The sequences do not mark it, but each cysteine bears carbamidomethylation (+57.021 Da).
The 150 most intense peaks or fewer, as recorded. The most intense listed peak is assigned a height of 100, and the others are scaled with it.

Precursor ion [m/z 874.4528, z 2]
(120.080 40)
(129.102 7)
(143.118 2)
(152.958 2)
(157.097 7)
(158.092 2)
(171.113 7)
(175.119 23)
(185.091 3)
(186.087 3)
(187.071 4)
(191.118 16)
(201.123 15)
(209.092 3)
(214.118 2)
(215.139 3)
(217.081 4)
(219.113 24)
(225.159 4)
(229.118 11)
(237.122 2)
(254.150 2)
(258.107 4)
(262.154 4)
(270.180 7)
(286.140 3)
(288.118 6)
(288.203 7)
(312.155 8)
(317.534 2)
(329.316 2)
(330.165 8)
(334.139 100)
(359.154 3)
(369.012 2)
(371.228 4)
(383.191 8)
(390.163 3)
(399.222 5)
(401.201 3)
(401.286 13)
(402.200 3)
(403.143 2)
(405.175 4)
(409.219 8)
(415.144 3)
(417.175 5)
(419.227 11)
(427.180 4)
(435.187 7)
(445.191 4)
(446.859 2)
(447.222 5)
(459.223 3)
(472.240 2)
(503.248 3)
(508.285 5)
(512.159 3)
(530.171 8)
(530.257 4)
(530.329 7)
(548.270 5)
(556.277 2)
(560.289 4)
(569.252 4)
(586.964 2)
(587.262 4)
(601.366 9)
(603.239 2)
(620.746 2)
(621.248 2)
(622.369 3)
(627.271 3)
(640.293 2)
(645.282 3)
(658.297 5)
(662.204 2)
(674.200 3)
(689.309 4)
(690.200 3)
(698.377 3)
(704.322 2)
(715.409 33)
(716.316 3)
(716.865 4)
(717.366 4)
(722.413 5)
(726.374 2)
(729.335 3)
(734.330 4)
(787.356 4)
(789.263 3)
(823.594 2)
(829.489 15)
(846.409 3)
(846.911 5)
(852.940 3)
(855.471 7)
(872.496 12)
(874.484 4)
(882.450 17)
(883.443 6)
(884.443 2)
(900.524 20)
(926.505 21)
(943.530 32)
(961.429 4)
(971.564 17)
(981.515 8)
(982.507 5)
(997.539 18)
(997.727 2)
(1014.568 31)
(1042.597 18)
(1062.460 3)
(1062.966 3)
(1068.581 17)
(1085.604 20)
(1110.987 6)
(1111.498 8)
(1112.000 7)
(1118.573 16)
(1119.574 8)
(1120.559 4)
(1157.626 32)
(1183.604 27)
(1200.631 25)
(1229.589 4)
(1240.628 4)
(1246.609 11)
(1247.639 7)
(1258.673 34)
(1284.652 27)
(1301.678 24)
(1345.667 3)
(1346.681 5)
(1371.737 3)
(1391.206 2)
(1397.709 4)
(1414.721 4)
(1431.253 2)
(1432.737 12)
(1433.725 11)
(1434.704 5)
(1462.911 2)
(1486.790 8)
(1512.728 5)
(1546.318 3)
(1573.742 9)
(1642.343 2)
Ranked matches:
  FADLTDAAAR[Deamidated]NAELLR (prob. 0.99)
Mods: citrullination on R10; Molecular formula: C75H122N22O26; Calculated monoisotopic mass: 1746.8901 Da; Precursor error: +0.6 ppm; Matched intensity: 53%; Neutral mass: 1746.891 Da; Residues the ladder does not order: F1-A2
Assigned peaks:
m/z 120.08: Imm-F
m/z 158.09: y1-NH3
m/z 175.12: y1
m/z 186.09: NA internal
m/z 187.07: AD internal
m/z 191.12: a2
m/z 201.12: DL-CO internal
m/z 214.12: AAA internal
m/z 215.14: LT internal
m/z 217.08: TD internal
m/z 219.11: b2
m/z 229.12: DL internal
m/z 258.11: DAA internal
m/z 288.12: TDA internal
m/z 288.20: y2
m/z 312.16: DLT-H2O internal
m/z 330.17: DLT internal
m/z 334.14: b3
m/z 359.15: TDAA internal
m/z 401.20: ADLT internal
m/z 401.29: y3
m/z 419.23: a4
m/z 445.19: DLTD internal
m/z 447.22: b4
m/z 530.26: b5-H2O
m/z 530.33: y4
m/z 548.27: b5
m/z 601.37: y5
m/z 645.28: b6-H2O
m/z 698.38: y6-NH3
m/z 715.41: y6
m/z 734.33: b7
m/z 787.36: b8-H2O
m/z 855.47: y7-NH3
m/z 872.50: y7
m/z 926.51: y8-NH3
m/z 943.53: y8
m/z 997.54: y9-NH3
m/z 1014.57: y9
m/z 1068.58: y10-NH3
m/z 1085.60: y10
m/z 1183.60: y11-NH3
m/z 1200.63: y11
m/z 1284.65: y12-NH3
m/z 1301.68: y12

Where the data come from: The sample was prepared from Homo sapiens. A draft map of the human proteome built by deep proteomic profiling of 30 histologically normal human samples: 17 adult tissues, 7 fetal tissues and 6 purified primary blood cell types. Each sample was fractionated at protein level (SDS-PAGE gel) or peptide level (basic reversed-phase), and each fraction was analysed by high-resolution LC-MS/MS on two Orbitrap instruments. Recorded for this sample: clinical group: histologically normal; time: adult; material: spinal cord; extract: basic reversed-phase peptide fractionation; method: basic reversed-phase fractionation, LTQ Orbitrap Elite; fraction: 15. Protease used: trypsin. MS/MS fragmentation: HCD.